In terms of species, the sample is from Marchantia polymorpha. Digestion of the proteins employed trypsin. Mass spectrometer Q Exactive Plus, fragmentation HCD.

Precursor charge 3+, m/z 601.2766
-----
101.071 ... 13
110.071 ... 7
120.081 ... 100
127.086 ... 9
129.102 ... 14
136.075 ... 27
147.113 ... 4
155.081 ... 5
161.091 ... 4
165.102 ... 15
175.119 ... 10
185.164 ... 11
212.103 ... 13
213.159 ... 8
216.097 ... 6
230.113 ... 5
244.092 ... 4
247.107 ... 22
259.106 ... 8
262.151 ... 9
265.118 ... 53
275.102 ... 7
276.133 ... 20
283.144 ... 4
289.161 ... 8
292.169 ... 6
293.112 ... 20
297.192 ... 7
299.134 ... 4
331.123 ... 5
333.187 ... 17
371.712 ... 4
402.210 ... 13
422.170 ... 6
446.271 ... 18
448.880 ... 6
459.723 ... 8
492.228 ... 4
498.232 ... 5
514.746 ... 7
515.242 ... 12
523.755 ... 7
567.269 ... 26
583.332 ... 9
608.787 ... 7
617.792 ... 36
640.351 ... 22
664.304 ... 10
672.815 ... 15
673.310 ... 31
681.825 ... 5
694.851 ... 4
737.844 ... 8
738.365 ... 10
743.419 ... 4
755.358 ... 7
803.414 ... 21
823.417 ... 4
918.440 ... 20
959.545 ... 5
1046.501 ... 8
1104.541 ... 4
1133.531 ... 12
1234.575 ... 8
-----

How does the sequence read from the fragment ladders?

Precursor m/z 601.2766, charge 3+, neutral mass 1800.808 Da.

The y series is read from the C-terminus and starts from water plus a proton (19.018):
y1 175.119: +156.101 = R
y2 262.151: +87.032 = S
y3 333.187: +71.036 = A
y4 446.271: +113.084 = L/I
y5 583.332: +137.061 = H
y6 640.351: +57.019 = G
y7 803.414: +163.063 = Y
y8 918.440: +115.026 = D
y9 1046.501: +128.061 = Q
y10 1133.531: +87.030 = S
y11 1234.575: +101.044 = T
From the final y ion to the whole peptide (MH+): 567.24 = an open gap

That gives <567.24>TSQDYGHLASR; these steps do not settle the rest. I and L are not distinguished.

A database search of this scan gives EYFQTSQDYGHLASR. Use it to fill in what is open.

The gap of 567.24 is EYFQ, calculated 567.233.
The peptide's calculated mass is 1800.807 Da.

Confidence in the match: confident
Annotation: 101.071 Imm-Q, 110.071 Imm-H, 120.081 Imm-F, 136.075 Imm-Y, 175.119 y1, 212.103 int(QT-H2O), 216.097 int(SQ), 230.113 int(QT), 244.092 int(QD), 262.151 y2, 265.118 a2, 275.102 b2-H2O, 276.133 int(FQ), 292.169 y5^2, 293.112 b2, 331.123 int(SQD), 333.187 y3, 402.210 y7^2, 422.170 b3-H2O, 446.271 y4, 459.723 y8^2, 514.746 y9-H2O^2, 515.242 y9-NH3^2, 523.755 y9^2, 567.269 y10^2, 583.332 y5, 608.787 y11-H2O^2, 617.792 y11^2, 640.351 y6, 672.815 y12-H2O^2, 673.310 y12-NH3^2, 681.825 y12^2, 755.358 y13^2, 803.414 y7, 918.440 y8, 1046.501 y9, 1133.531 y10, 1234.575 y11